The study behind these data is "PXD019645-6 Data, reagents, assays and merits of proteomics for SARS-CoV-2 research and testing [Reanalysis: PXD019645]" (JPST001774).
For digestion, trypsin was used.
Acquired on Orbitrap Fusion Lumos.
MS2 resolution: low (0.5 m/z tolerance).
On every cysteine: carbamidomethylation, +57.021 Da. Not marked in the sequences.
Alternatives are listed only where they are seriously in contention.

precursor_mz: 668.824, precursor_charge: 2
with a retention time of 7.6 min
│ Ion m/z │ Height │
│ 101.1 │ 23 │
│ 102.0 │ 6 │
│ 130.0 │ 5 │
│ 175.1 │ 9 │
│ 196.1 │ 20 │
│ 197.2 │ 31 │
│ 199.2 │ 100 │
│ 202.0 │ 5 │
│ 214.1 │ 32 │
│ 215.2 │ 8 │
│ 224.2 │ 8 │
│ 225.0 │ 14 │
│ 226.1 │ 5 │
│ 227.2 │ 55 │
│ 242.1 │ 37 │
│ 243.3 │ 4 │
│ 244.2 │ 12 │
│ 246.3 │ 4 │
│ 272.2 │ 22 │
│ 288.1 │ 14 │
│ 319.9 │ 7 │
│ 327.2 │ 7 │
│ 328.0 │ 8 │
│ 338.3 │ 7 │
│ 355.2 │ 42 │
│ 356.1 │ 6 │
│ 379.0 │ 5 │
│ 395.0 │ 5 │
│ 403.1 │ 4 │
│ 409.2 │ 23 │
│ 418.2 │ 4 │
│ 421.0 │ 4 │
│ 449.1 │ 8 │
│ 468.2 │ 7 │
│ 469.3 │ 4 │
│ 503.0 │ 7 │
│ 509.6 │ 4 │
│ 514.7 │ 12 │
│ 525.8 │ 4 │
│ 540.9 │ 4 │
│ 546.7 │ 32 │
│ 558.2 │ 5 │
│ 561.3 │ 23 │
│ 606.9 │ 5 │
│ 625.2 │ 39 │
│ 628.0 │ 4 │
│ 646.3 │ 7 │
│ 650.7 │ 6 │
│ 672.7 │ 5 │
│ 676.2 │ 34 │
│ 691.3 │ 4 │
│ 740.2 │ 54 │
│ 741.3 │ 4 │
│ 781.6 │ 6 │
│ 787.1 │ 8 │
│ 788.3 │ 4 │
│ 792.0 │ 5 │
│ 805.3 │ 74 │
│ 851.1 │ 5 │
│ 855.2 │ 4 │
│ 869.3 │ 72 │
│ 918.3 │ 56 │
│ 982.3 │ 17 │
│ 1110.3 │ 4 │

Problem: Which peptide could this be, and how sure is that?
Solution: {"ILQIEDSEM[Oxidation]SR": "firm, 99%"}

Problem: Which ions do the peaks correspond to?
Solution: y1 at 175.1, a2 at 199.2, b2 at 227.2, y2-H2O at 244.2, a3 at 327.2, b3-NH3 at 338.3, b3 at 355.2, b3 13C at 356.1, y3 at 409.2, b4 at 468.2, y5 at 625.2, y6 at 740.2, y6 13C at 741.3, y7 at 869.3, y8 at 982.3

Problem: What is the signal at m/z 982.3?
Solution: The ion observed at m/z 982.3 is y8. It represents the last 8 residues (IEDSEMSR), charge 1+.

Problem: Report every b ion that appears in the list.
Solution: b2, b3 and b4.

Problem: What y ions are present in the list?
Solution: y1, y3, y5, y6, y7 and y8.